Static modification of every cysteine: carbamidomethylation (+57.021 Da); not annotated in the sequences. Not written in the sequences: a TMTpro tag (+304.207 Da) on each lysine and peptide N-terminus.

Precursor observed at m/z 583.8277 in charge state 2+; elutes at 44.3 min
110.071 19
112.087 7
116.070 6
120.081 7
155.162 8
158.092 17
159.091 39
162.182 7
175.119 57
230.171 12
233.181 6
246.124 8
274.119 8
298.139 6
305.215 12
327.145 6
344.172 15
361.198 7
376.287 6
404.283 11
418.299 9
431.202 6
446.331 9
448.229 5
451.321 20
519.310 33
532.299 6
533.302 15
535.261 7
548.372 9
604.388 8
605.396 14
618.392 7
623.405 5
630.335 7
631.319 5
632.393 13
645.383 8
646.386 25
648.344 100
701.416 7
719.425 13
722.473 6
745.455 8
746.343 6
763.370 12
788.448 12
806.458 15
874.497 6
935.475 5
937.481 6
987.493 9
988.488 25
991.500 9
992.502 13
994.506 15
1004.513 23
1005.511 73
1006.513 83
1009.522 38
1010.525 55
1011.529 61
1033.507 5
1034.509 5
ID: VDLSSWR
Confidence in the match: 99%
Other contenders: none close
PTMs: only the fixed ones; Monoisotopic mass: 1165.6416 Da; Precursor error: -0.7 ppm; Bonds covered: 6 of 6; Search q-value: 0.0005; From protein: Guanine nucleotide-binding protein-like 1 (GNL1, P36915)
Ions assigned: {"y1": 175.12, "y2": 361.20, "y3": 448.23, "y4": 535.26, "y5": 648.34, "y6": 763.37, "b1": 404.28, "b2": 519.31, "b3": 632.39, "b4": 719.43, "b5": 806.46, "y1-17": 158.09, "y2-17": 344.17, "y3-17": 431.20, "y5-18": 630.34, "y5-17": 631.32, "y6-17": 746.34, "b4-18": 701.42, "b5-18": 788.45, "a1": 376.29, "imm(R-17)": 112.09, "imm(W)": 159.09, "intact tag": 305.22}

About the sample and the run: Source species: Homo sapiens. The digesting enzyme was trypsin. Ion dissociation was performed by HCD.